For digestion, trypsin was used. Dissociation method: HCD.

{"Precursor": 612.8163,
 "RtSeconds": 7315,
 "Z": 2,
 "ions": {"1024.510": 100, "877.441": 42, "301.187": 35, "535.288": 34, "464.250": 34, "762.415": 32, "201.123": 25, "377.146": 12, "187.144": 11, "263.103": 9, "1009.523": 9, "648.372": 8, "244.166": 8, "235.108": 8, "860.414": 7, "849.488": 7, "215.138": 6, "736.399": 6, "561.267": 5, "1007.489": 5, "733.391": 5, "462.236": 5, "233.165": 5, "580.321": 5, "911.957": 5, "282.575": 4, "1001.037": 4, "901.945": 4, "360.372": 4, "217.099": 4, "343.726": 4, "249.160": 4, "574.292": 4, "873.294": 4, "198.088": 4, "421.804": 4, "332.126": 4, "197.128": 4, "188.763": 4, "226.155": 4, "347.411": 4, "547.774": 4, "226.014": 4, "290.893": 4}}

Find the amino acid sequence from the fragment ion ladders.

Charge 2+ and m/z 612.8163 put the neutral mass of the precursor at 1223.618 Da.

We read the y series from the C-terminus, starting from water plus a proton (19.018):
y2 244.166: +225.148 = possibly K + P
y3 301.187: +57.021 = G
y4 464.250: +163.063 = Y
y5 535.288: +71.038 = A
y6 648.372: +113.084 = L/I
y7 762.415: +114.043 = N
y8 877.441: +115.026 = D
y9 1024.510: +147.069 = F
What remains between the final y ion and the whole peptide (MH+)? 200.12 = possibly L/I + S, or T + V

Sequence with mass gaps: [200.12]FDNLAYG[225.148]. L is written for L/I.

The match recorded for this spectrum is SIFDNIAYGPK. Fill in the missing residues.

The gap of 200.12 is SI, calculated 200.116.
The gap of 225.148 is PK, calculated 225.148.
Total: 1223.619 Da calculated, 1223.618 Da from the precursor.

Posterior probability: 0.99
Assignments:
201.123,b2
226.155,y2-H2O
235.108,internal AY
244.166,y2
263.103,internal FD
301.187,y3
377.146,internal FDN
462.236,internal NIAY
464.250,y4
535.288,y5
648.372,y6
762.415,y7
860.414,y8-NH3
877.441,y8
1007.489,y9-NH3
1024.510,y9